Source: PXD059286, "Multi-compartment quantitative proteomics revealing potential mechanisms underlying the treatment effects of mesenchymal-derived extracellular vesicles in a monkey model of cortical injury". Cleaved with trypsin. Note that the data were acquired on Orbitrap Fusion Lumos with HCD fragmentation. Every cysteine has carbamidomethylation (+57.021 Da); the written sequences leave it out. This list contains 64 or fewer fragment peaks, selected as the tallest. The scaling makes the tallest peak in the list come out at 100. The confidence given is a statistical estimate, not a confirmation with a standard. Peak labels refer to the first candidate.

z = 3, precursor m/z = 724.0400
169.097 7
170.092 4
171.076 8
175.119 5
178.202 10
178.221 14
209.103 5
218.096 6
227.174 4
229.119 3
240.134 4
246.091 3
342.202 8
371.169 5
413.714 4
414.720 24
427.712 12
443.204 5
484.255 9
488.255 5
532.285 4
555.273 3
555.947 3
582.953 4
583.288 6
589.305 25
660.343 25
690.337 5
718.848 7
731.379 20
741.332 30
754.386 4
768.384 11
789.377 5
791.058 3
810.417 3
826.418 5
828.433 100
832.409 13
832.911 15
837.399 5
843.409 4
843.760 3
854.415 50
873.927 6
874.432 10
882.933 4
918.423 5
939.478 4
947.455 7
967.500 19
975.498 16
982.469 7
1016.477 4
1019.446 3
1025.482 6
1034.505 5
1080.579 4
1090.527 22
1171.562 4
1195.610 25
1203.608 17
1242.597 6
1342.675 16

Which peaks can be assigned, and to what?
175.119 -> y1, 532.285 -> y5, 589.305 -> y6, 660.343 -> y7, 731.379 -> y8, 828.433 -> y9, 414.720 -> y9^2, 975.498 -> y10, 488.255 -> y10^2, 1090.527 -> y11, 1203.608 -> y12, 209.103 -> b2, 443.204 -> b4, 741.332 -> b7, 371.169 -> b7^2, 854.415 -> b8, 427.712 -> b8^2, 967.500 -> b9, 484.255 -> b9^2, 1080.579 -> b10, 1195.610 -> b11, 1342.675 -> b12, 810.417 -> y9-H2O, 826.418 -> a8, 169.097 -> int. PA, 227.174 -> int. II, 229.119 -> int. LD, 240.134 -> int. PAA, 342.202 -> int. ILD

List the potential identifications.
  AHFSPSNIILDFPAAGSAAQR (99%)

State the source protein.
Sulfhydryl oxidase (QSOX1, I2CYR2), residues 533 to 553.

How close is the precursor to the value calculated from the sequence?
Calc. m/z 724.0395, error +0.7 ppm.

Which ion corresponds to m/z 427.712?
m/z 427.712 is assigned as b8^2, that is, the first 8 residues (AHFSPSNI), charge 2+.